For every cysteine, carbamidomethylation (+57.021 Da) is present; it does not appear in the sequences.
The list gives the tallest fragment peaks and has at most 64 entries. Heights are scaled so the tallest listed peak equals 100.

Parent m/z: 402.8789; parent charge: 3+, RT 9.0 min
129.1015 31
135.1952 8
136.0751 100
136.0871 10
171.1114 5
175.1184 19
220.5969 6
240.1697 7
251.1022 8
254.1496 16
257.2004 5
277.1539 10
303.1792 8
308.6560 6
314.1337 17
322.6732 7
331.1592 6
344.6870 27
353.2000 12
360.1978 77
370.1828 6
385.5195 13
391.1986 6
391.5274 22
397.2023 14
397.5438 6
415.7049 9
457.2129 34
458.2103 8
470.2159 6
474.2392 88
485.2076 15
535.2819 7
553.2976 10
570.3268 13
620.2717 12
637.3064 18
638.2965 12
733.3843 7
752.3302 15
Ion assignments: 136.08 [imm(Y)]; 474.24 [y4]; 360.20 [y3]; 457.21 [y4-NH3]; 129.10 [b2 2+]; 175.12 [y1]; 637.31 [y5]; 314.13 [internal-PTD]; 752.33 [y6]; 397.20 [prec-NH3 3+]; 570.33 [b5]; 620.27 [y5-NH3]; 553.30 [b5-NH3]; 277.15 [b5-NH3 2+]; 415.70 [b7-NH3 2+]; 303.18 [y2]; 240.17 [b2-NH3]; 733.38 [b6]; 257.20 [b2]
Possible peptides:
#1 KKPTDYNGQR	99%
Modified residues: none
Molecular formula: C51H83N17O17
Cleavages seen: 7 of 9
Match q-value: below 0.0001
Protein: Protein disulfide-isomerase A6 homolog (pdi-6, Q11067)
Protein positions: 108-117
Measured neutral mass: 1205.615 Da

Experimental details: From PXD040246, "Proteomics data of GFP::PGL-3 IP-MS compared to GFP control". Sampled organism(s): Caenorhabditis elegans. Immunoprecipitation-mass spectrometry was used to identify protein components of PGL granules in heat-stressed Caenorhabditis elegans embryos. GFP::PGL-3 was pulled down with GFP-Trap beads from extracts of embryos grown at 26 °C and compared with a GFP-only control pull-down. Sample conditions: material: embryos; treatment: heat stress (26 °C); extract: GFP-Trap immunoprecipitation. Enzyme: trypsin. Acquisition details: instrument Orbitrap Exploris 480, fragmentation HCD.